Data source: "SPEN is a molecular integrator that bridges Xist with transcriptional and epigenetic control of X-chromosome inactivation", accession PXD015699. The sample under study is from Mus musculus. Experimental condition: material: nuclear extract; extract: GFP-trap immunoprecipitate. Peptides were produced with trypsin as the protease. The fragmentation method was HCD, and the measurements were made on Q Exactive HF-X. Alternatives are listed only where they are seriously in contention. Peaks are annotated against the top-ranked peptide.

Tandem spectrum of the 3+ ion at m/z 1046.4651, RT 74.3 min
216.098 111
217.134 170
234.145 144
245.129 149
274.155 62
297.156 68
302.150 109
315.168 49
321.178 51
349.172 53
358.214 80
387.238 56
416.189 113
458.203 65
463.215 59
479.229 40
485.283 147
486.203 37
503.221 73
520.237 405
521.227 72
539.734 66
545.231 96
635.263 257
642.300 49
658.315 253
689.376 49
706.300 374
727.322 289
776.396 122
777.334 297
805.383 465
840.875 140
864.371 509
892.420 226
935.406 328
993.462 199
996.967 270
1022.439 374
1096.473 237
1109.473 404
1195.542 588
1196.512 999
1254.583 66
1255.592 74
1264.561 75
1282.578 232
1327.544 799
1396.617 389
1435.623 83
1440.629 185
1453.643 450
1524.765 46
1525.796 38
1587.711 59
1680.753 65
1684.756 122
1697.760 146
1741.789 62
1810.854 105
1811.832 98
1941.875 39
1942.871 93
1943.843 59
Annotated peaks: internal PF-CO = 217.134, y2 = 234.145, internal PF = 245.129, internal GPF = 302.150, y3 = 349.172, internal PFI = 358.214, b4 = 416.189, y4 = 463.215, internal FIMS = 479.229, y5 = 520.237, b10-H2O 2+ = 539.734, b5 = 545.231, y6 = 635.263, b6 = 658.315, y7 = 706.300, b14 2+ = 727.322, y8 = 777.334, b7 = 805.383, b16-NH3 2+ = 840.875, y9 = 864.371, b8 = 892.420, y10 = 935.406, b9 = 993.462, y11 = 1022.439, b10 = 1096.473, y12 = 1109.473, b11 = 1195.542, y13 = 1196.512, a12 = 1254.583, a12 13C = 1255.592, b12-H2O = 1264.561, b12 = 1282.578, y14 = 1327.544, b13 = 1396.617, b14-H2O = 1435.623, y15 = 1440.629, b14 = 1453.643, y16 = 1587.711, y17 = 1684.756, b16 = 1697.760, b17 = 1810.854, b18 = 1941.875
Potential peptides:
  RGSDELFSTCVSNGPFIMSSSASAAN(+0.98)GNDSK (0.99)
Modifications: deamidation on N26
Calculated monoisotopic mass: 3136.3714 Da
Matched intensity: 85%
Backbone bonds with an ion: 26 of 30
From protein: Polypyrimidine tract-binding protein 1 (Ptbp1, P17225)
Organism: Mus musculus
Neutral mass: 3136.373 Da
Residues whose order the peaks leave open: R1-D4, S30-K31